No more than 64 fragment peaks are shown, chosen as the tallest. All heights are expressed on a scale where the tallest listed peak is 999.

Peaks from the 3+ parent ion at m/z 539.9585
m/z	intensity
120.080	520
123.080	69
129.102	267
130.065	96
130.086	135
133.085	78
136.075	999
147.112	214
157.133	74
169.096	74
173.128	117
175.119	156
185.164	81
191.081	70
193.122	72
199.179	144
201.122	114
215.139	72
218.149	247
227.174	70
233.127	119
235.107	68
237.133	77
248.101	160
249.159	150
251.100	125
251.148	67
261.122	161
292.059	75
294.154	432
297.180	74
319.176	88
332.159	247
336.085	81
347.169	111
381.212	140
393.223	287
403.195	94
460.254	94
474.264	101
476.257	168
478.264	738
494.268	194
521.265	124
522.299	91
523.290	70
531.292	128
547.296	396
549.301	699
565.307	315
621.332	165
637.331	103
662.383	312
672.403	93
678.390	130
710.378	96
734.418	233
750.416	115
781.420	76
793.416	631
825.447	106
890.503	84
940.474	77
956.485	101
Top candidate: [+43.0058]-LHVTALDYLAPYAK - secure, 99%
Modified residues: carbamylation on the N-terminus | Calculated mass: 1616.8562 Da | Cleavages seen: 12 of 13 | Protein match: 60S ribosome subunit biogenesis protein NIP7 homolog (NIP7, Q9Y221) | Organism: Homo sapiens | Precursor neutral mass: 1616.854 Da | Order taken from the database: L1-H2
Fragment matches:
  129.102 a1
  130.086 y1-NH3
  136.075 Imm-Y
  147.112 y1
  169.096 int AP
  201.122 y2-NH3
  218.149 y2
  233.127 int PY-CO
  235.107 int YA
  237.133 int HV
  261.122 int PY
  294.154 b2
  332.159 int APY
  381.212 y3
  393.223 b3
  403.195 int APYA
  460.254 y4-H2O
  476.257 b4-H2O
  478.264 y4
  494.268 b4
  547.296 b5-H2O
  549.301 y5
  565.307 b5
  662.383 y6
  678.390 b6
  793.416 b7
  825.447 y7
  940.474 y8
  956.485 b8

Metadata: Organism: Homo sapiens. Conditions of this sample: run type: fraction series; strain: HEK293; material: cells; dose: 1 mg peptide; fraction: 03. Proteins were subjected to digestion with trypsin. MS/MS fragmentation: HCD.